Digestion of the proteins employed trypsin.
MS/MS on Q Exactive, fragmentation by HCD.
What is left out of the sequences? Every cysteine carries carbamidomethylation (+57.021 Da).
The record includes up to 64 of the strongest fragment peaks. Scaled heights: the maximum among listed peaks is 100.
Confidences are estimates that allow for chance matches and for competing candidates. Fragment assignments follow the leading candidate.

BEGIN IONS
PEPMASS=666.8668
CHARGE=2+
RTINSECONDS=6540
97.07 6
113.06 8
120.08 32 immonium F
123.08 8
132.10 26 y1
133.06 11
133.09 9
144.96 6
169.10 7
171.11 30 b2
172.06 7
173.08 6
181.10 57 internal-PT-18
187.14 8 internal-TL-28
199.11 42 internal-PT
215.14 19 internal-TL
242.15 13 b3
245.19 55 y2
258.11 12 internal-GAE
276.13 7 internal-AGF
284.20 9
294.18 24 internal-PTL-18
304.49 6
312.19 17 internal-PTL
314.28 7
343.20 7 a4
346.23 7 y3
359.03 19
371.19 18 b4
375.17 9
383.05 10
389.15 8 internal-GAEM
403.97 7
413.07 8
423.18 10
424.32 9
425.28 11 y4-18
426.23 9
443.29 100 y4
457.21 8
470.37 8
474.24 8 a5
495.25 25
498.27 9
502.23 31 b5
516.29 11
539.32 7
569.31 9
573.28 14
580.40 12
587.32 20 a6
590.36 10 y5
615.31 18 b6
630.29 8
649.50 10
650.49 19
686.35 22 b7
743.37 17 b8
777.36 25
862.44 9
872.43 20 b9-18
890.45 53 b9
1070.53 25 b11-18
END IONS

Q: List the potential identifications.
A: LGAEMLAGFPTLL
Reliability: very high, 99%
Alternatives: n/a